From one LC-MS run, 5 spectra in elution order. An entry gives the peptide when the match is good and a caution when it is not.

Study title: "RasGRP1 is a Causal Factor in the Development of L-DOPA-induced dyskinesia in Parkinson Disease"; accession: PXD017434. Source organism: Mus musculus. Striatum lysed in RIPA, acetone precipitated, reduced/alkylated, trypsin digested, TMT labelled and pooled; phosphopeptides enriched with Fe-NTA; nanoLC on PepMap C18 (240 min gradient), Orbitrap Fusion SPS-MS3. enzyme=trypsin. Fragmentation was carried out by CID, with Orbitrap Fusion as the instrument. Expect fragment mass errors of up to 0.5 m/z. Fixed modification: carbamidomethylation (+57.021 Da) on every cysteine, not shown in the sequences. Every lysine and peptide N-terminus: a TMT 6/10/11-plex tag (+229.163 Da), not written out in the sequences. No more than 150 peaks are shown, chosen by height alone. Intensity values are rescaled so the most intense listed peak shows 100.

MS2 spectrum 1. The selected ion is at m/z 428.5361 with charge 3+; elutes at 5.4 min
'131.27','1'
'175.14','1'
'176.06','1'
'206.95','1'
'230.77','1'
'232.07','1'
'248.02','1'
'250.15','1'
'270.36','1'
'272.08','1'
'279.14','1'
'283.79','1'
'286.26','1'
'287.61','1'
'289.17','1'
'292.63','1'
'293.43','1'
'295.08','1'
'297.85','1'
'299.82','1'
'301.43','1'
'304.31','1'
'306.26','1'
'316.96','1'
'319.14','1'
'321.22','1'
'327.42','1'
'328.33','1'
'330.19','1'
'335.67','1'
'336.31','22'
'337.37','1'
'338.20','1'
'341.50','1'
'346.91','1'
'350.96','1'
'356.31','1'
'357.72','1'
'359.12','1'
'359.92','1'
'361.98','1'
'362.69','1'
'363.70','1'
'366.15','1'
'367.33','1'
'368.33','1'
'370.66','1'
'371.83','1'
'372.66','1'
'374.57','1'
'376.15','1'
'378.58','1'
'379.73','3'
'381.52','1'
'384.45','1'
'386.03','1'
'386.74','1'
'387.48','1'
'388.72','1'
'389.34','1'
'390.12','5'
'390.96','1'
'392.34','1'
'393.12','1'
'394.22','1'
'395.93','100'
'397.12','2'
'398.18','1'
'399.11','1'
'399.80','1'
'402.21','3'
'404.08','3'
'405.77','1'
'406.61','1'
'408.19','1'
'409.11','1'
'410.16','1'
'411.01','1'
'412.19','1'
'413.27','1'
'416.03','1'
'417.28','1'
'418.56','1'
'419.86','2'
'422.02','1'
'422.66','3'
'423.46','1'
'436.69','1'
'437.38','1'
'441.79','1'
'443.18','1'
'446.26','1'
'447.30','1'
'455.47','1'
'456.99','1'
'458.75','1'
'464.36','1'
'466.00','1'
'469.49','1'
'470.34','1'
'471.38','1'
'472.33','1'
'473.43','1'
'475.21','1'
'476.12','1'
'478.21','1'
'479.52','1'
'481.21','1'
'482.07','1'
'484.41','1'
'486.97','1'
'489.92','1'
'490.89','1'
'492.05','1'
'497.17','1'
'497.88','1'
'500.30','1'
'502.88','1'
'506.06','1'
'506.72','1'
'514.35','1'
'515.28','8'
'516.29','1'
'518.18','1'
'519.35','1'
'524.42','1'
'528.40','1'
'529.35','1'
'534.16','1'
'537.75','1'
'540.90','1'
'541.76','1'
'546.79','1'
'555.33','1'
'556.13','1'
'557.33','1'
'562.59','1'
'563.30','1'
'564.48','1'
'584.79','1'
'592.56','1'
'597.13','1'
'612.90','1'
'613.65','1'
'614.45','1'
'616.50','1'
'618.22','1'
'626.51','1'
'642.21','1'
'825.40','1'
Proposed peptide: SES[Phospho]PNRER
How sure: low
Other candidates: S[Phospho]ESPNRER, low
Ions assigned, taking the likeliest candidate:
395.93: p-H3PO4^3
336.31: y(5)^2
515.28: b(3)-H3PO4
422.66: p-H2O^3
516.29: b(3)-H3PO4+i

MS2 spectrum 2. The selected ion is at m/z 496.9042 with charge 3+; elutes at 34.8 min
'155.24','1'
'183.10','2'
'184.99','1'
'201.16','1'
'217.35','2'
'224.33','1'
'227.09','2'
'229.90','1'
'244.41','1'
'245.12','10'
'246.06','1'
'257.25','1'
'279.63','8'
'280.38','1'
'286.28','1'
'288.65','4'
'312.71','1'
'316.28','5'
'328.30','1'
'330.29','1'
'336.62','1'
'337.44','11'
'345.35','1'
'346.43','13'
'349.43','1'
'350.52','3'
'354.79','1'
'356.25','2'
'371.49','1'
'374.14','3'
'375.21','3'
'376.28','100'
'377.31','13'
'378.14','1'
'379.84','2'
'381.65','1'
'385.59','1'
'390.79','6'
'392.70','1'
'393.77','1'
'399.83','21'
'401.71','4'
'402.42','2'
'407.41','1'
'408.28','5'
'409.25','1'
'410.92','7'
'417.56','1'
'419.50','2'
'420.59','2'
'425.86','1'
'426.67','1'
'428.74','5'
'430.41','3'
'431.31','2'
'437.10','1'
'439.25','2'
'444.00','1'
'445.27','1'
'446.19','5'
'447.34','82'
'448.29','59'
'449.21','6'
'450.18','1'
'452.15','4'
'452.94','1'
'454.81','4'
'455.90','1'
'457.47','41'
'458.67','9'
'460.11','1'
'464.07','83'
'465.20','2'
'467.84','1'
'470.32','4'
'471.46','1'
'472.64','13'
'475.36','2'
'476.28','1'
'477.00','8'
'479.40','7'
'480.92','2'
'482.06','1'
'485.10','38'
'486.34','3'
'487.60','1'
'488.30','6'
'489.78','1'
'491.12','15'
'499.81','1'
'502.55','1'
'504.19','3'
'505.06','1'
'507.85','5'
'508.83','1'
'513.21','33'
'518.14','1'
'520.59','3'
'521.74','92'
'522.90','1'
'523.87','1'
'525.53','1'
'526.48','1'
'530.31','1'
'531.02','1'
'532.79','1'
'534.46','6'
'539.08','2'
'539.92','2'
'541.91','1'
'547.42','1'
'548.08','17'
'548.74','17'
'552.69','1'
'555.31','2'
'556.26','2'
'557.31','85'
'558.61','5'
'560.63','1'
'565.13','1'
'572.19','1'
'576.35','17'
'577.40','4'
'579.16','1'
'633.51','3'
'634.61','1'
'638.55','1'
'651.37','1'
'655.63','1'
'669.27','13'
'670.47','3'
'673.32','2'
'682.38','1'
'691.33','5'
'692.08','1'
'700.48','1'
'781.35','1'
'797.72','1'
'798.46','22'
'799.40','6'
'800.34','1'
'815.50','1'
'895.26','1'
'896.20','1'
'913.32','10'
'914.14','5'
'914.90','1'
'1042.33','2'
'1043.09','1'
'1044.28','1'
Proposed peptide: SS[Phospho]ANEDEAK
How sure: low
Other candidates: S[Phospho]SANEDEAK, low
Ions assigned, taking the likeliest candidate:
376.28: y(1)
521.74: b(7)^2
557.31: b(8)^2
464.07: p-H3PO4^3
447.34: y(2)
457.47: b(6)^2
798.46: b(5)
399.83: b(5)^2
548.08: b(8)-H2O^2
576.35: y(3)
491.12: p-H2O^3
346.43: y(4)^2
669.27: b(4)
377.31: y(1)+i
472.64: b(7)-H3PO4^2
337.44: y(4)-H2O^2
913.32: b(6)
410.92: y(5)^2
799.40: b(5)+i
691.33: y(4)
408.28: b(6)-H3PO4^2
914.14: b(6)+i
288.65: y(3)^2
577.40: y(3)+i
670.47: b(4)+i
555.31: b(3)

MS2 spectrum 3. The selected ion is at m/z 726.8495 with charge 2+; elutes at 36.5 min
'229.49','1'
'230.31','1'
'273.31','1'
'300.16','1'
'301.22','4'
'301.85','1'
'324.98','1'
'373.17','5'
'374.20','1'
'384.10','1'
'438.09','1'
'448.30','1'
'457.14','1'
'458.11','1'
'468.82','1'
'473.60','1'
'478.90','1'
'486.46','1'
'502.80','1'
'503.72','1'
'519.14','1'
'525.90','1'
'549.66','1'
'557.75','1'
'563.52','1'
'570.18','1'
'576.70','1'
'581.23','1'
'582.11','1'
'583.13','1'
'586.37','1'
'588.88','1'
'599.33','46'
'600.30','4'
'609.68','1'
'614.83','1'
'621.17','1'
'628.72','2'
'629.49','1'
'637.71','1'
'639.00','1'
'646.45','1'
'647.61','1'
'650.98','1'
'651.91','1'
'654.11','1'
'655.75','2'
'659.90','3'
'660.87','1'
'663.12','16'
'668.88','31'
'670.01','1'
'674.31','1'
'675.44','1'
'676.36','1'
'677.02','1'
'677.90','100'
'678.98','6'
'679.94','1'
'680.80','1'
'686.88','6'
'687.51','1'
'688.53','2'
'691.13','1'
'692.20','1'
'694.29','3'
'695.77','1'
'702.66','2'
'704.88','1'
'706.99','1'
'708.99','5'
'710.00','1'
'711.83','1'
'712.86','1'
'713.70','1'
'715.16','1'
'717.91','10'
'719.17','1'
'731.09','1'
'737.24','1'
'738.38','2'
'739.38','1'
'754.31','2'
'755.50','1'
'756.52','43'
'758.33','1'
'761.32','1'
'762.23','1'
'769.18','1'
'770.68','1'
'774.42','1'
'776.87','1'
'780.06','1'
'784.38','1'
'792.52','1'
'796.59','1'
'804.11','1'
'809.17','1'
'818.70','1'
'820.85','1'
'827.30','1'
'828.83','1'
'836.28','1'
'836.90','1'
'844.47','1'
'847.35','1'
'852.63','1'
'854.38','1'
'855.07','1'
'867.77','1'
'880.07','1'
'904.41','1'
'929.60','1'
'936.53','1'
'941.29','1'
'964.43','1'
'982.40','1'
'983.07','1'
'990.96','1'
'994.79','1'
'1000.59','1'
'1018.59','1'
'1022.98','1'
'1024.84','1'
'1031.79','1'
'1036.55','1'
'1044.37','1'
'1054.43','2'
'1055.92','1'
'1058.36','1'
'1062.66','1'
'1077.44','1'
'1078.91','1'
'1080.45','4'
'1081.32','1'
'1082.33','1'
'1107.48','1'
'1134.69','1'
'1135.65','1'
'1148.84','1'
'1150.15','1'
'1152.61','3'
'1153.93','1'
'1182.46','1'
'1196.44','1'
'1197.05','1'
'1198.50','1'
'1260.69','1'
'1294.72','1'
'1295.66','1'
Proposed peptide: APSTST[Phospho]PEPTR
How sure: low
Other candidates: APSTS[Phospho]TPEPTR, very low; APS[Phospho]TSTPEPTR, very low; APST[Phospho]STPEPTR, very low
Ions assigned, taking the likeliest candidate:
677.90: p-H3PO4^2
599.33: y(5)
756.52: b(6)-H3PO4
717.91: p-H2O^2
373.17: y(3)
600.30: y(5)+i
301.22: b(1)
1080.45: b(8)
1152.61: y(10)
1054.43: y(10)-H3PO4
1081.32: b(8)+i
374.20: y(3)+i

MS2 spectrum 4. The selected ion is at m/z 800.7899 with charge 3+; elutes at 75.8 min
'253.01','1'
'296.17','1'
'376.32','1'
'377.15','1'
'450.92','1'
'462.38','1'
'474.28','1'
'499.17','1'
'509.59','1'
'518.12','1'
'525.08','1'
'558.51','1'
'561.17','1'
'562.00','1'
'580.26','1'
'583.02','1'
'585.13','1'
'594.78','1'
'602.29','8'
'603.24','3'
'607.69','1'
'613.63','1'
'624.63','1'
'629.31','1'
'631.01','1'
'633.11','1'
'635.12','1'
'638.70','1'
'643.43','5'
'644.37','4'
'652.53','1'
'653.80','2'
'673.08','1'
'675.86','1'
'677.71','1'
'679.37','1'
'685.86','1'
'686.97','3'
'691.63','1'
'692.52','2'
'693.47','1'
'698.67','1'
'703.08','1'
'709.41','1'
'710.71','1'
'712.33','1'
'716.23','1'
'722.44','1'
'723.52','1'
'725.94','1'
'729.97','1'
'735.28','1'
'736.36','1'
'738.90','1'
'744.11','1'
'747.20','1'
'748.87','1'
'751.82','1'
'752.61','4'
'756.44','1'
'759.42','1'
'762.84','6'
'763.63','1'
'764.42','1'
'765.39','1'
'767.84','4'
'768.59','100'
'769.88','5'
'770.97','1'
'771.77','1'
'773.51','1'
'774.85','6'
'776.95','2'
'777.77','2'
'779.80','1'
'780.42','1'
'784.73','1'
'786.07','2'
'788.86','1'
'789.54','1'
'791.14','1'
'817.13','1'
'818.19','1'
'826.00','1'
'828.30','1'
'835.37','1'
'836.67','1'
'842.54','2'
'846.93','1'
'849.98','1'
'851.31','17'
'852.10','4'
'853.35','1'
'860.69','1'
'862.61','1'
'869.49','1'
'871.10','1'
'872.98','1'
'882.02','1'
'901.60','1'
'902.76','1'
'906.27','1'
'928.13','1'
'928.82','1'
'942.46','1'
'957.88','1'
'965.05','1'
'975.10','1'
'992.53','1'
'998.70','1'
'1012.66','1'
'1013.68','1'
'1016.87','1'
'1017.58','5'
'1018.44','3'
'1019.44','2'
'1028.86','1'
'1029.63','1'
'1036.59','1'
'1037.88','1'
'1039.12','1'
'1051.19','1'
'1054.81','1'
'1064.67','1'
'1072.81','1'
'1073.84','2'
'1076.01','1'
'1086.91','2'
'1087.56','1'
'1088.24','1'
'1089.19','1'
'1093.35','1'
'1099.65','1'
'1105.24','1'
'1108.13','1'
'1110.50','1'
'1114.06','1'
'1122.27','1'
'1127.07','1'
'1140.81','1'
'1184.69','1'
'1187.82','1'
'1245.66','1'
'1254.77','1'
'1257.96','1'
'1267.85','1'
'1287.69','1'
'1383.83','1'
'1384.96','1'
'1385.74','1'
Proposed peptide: DKVTDGISKS[Phospho]PEK
How sure: moderate
Other candidates: DKVTDGIS[Phospho]KSPEK, very low
Ions assigned, taking the likeliest candidate:
768.59: p-H3PO4^3
851.31: b(10)-H3PO4^2
602.29: y(3)
1017.58: b(5)
603.24: y(3)+i
1018.44: b(5)+i
692.52: y(8)^2

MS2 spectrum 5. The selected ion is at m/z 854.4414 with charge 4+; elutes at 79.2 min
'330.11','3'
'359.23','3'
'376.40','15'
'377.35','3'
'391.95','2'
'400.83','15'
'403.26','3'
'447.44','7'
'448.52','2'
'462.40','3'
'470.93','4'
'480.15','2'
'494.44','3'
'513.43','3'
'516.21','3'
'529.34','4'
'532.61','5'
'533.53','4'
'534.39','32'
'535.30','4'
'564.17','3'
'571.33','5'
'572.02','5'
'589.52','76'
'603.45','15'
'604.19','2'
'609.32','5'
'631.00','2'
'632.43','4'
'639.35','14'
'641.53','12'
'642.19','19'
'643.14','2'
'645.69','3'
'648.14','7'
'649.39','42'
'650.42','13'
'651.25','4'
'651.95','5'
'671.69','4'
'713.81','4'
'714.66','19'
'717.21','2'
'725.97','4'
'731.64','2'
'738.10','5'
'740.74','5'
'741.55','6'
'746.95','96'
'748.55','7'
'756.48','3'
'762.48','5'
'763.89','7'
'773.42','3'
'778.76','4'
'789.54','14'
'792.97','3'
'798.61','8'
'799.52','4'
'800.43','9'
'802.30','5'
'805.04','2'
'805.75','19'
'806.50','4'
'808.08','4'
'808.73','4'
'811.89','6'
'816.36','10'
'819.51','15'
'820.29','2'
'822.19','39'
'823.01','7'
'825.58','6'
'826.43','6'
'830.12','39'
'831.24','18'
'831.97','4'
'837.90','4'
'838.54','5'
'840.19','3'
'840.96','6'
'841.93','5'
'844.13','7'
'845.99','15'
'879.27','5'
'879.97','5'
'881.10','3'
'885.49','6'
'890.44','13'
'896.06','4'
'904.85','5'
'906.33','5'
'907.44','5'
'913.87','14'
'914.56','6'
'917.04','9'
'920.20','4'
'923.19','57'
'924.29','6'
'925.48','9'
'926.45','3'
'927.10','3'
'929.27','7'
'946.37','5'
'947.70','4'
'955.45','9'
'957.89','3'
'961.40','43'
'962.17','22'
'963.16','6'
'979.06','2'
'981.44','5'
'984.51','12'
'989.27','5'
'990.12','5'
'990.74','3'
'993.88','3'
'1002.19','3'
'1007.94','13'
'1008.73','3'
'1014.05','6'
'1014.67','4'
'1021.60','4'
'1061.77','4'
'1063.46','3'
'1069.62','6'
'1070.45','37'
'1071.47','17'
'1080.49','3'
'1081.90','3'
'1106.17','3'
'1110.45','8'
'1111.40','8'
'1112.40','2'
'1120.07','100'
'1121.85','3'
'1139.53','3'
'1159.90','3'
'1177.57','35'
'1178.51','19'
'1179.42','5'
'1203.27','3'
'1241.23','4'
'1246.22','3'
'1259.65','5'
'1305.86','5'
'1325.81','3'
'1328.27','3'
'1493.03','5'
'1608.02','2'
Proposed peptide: GKSS[Phospho]PKENPDDSEVPSSSGIDSAK
How sure: moderate
Other candidates: GKS[Phospho]SPKENPDDSEVPSSSGIDSAK, very low
Ions assigned, taking the likeliest candidate:
746.95: y(13)^2
589.52: y(10)^2
923.19: b(20)^3
961.40: b(21)^3
649.39: y(4)
830.12: p-H3PO4^4
1070.45: b(13)^2 or b(14)-H3PO4^2
1177.57: y(10)
534.39: y(3)
1178.51: y(10)+i
400.83: b(4)-H3PO4^2
376.40: y(1)
819.51: y(6)
639.35: y(11)^2
650.42: y(4)+i
447.44: y(2)
762.48: y(5)
535.30: y(3)+i
377.35: y(1)+i
448.52: y(2)+i